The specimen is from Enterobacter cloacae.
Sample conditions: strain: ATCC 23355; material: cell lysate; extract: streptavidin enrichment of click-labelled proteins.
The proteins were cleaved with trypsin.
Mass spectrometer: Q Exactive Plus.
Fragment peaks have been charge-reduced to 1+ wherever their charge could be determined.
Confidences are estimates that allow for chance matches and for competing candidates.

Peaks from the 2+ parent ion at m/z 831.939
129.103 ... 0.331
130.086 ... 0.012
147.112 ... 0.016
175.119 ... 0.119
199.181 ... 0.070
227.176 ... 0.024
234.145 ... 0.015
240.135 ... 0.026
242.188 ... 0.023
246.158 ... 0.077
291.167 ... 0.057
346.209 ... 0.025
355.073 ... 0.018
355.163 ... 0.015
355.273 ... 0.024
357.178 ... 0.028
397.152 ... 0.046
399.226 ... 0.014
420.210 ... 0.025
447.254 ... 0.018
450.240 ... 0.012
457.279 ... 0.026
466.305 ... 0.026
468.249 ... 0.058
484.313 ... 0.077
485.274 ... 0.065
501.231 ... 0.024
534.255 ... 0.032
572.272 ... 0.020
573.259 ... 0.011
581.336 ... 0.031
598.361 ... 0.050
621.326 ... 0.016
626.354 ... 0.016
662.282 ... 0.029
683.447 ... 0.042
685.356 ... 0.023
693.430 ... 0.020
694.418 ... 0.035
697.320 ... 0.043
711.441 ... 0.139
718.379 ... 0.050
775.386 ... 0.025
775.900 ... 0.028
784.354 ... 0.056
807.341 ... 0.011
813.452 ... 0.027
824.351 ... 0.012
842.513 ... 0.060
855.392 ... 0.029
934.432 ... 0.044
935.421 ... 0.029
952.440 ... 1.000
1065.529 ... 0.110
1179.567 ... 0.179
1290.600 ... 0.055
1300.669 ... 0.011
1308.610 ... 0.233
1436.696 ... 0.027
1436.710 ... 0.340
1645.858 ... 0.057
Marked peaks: y1+ +K 147.112 | y2+ +S 234.145 | y3+ +G 291.167 | y4+ +E 420.210 | y5+ +N 534.255 | y6+ +Y 697.320 | y7+ +S 784.354 | y8+ +A 855.392 | y9+ +P 952.440 | y10+ +L 1065.529 | y11+ +N 1179.567 | y12+ +E 1308.610 | y13+ +K 1436.696 | y14++ +L 775.386 | b2+ +LL 227.176 | b3+ +K 355.273 | b4+ +E 484.313 | b5+ +N 598.361 | b6+ +L 711.441 | y1-H2O+ 129.103 | y1-NH3+ 130.086 | y9-H2O+ 934.432 | y9-NH3+ 935.421 | y12-H2O+ 1290.600 | b4-H2O+ 466.305 | b5-NH3+ 581.336 | b6-H2O+ 693.430 | b6-NH3+ 694.418 | a2+ 199.181 | a6+ 683.447 | internal-LK 242.188 | internal-ENL 357.178 | internal-LKEN 485.274 | internal-PASYNE 662.282
First choice: LLKENLPASYNEGSK 99%
Mods: none | Formula: C73H119N19O25 | Backbone bonds with an ion: 14 of 14 | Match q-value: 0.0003 | Neutral mass: 1661.863 Da